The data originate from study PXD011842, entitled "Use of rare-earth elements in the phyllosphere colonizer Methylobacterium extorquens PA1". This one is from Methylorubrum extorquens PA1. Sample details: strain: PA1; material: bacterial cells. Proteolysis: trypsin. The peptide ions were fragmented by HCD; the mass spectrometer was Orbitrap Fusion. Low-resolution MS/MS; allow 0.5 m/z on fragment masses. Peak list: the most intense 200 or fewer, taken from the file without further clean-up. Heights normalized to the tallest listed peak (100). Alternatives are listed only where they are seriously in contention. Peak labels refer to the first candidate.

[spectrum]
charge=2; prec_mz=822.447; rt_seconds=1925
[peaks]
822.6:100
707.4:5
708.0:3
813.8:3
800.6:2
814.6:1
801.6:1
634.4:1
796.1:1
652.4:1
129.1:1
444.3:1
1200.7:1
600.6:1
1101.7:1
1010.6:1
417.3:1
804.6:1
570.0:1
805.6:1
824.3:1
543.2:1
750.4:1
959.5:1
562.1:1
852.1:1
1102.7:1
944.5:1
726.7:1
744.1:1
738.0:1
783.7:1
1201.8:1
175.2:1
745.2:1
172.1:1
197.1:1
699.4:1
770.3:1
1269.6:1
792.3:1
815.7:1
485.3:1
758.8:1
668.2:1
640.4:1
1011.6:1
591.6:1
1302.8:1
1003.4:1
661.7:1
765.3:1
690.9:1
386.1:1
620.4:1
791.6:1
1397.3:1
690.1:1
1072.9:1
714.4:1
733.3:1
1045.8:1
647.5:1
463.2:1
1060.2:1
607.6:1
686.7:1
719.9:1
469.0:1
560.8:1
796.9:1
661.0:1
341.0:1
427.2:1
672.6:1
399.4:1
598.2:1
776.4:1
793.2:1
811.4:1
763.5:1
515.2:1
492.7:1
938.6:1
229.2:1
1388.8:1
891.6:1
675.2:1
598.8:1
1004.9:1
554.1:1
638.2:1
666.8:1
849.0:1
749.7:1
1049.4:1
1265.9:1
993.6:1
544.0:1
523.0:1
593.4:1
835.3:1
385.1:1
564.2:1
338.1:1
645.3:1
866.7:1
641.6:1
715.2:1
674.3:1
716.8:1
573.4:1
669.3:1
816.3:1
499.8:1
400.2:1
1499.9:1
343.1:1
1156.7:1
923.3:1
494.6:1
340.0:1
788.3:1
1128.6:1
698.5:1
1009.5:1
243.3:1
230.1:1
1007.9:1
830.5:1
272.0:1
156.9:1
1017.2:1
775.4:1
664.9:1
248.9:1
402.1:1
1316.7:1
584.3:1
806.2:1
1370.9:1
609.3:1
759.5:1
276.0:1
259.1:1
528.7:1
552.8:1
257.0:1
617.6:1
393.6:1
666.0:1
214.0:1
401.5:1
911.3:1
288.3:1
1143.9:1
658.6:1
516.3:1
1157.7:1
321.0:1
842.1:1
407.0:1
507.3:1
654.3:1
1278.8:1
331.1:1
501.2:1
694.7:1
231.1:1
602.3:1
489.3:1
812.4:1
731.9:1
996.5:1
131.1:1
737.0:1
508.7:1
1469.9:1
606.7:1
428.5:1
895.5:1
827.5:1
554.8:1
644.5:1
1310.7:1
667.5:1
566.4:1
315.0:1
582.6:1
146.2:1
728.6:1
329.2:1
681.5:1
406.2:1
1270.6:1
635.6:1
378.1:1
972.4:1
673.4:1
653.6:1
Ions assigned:
ion	m/z
y1 +R	175.2
y3 +PG	329.2
y6 +FTG	634.4
y10	1101.7
y11 +V	1200.7
b4	444.3
b5 +V	543.2
b6 +P	640.4
b9 +LKE	1010.6
b14	1469.9
b4-NH3	427.2
b9-NH3	993.6
precursor-H2O^2	813.8
b9 M+1	1011.6
y10 M+1	1102.7
y11 M+1	1201.8
Candidates, best first: {"TEGRVPLKEFTGPGR": 0.99}
Species: Methylorubrum extorquens | Observed mass: 1642.879 Da